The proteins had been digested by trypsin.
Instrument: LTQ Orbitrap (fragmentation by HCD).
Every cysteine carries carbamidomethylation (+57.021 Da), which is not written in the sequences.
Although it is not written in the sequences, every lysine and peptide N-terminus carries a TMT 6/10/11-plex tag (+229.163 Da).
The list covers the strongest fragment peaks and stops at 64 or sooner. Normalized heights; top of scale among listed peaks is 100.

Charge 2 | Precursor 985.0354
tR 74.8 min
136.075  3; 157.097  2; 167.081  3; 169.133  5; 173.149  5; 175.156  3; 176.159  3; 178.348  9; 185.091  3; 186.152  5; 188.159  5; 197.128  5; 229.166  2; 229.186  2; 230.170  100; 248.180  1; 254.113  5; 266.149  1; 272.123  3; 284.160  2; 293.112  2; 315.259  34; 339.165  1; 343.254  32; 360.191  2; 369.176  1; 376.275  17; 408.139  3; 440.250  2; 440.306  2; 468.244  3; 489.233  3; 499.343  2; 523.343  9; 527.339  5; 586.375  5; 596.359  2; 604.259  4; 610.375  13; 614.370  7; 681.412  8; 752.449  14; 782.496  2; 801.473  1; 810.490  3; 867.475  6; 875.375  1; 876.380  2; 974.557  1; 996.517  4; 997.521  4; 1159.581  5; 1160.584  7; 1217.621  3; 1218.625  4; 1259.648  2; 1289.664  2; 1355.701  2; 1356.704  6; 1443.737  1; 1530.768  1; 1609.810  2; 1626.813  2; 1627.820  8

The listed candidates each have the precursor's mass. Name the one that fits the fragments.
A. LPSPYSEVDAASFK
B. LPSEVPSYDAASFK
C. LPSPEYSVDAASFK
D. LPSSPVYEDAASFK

D
Matched b and y ions stand at 11 for A, 11 for B, 11 for C and 16 for D.

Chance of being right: 0.99
Assignments: y1 (376.28), y2 (523.34), y3 (610.38), y4 (681.41), y5 (752.45), y6 (867.48), y7 (996.52), y8 (1159.58), y10 (1355.70), y13 (1626.81), b1 (343.25), b2 (440.31), b3 (527.34), b4 (614.37), b6 (810.49), b9 (1217.62), b4-H2O (596.36), a1 (315.26), a3 (499.34), a4 (586.38), a6 (782.50), int PS-CO (157.10), int PS-H2O (167.08), int PV-CO (169.13), int PS (185.09), int PV (197.13), int PSS-H2O (254.11), int SPV-H2O (266.15), int PSS (272.12), int SPV (284.16), int YE (293.11), int PVY (360.19), int PSSP (369.18), int YED (408.14), int PSSPV (468.24), int PVYE (489.23), int PVYED (604.26), imm. Y (136.08), intact tag (230.17), y7 M+1 (997.52), b9 M+1 (1218.63)